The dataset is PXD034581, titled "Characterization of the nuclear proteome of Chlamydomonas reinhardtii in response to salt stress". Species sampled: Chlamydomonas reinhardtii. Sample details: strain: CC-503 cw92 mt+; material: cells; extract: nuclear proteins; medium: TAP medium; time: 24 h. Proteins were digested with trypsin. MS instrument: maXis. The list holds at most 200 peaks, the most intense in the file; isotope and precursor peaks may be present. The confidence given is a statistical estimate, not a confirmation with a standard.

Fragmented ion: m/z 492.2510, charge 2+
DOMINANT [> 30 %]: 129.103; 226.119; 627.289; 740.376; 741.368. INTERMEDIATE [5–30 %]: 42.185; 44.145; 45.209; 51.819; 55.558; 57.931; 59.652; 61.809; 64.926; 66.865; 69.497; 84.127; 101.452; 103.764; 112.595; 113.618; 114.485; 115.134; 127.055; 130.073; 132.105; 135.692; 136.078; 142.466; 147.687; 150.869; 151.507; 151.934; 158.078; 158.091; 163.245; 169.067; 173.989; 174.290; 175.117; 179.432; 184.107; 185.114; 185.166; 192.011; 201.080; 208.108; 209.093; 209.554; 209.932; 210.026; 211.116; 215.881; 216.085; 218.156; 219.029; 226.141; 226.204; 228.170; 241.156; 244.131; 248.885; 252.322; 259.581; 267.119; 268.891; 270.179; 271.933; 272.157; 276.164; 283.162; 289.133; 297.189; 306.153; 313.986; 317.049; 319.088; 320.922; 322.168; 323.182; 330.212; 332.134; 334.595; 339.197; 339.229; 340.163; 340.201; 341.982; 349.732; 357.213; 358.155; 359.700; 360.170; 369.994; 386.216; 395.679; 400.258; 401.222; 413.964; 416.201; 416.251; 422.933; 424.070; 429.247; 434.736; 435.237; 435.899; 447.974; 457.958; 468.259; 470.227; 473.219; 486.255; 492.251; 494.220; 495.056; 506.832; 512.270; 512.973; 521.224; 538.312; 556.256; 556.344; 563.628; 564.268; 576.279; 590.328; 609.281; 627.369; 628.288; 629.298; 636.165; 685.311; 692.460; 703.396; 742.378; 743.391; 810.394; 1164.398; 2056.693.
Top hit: DKLASYMR - strong
Theoretical neutral mass: 982.4906 Da; Backbone bonds with an ion: 6 of 7
Marked peaks:
ion	m/z
y1	175.117
y2	306.153
y4	556.256
y5	627.289
y6	740.376
y7²⁺	434.736
b2	244.131
b3	357.213
y1-NH3	158.091
y2-NH3	289.133
y5-H2O	609.281
b2-H2O	226.119
b3-H2O	339.197
p²⁺	492.251
int KLAS	400.258
imm(Y)	136.078
y5 isotope	628.288